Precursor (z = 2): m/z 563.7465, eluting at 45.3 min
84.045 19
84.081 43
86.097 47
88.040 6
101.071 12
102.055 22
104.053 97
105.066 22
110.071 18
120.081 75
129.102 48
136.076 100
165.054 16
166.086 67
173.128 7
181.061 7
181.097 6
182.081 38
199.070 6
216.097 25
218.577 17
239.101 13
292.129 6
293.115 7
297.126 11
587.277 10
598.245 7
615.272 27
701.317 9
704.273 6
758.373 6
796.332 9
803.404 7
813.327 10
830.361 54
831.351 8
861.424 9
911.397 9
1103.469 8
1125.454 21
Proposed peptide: SQKNENEMF, very strong, 99%
Formula: C46H71N13O18S | Calculated monoisotopic mass: 1125.4761 Da | Mass error: +2.1 ppm | Matched intensity: 49% | Protein: V-type proton ATPase 116 kDa subunit a 1 (ATP6V0A1, Q93050) | Taxon: Homo sapiens
Fragment ions: imm E-H2O (84.045), imm K-NH3 (84.081), imm Q (101.071), imm E (102.055), imm M (104.053), imm F (120.081), y1 (166.086), b2-NH3 (199.070), b2 (216.097), y2 (297.126), b5 (587.277), b6 (701.317), b7 (830.361), y7 (911.397)

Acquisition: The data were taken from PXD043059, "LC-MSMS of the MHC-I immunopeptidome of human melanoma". Sample source (organism): Homo sapiens. No protease step here; the peptides were measured undigested. MS used: orbitrap.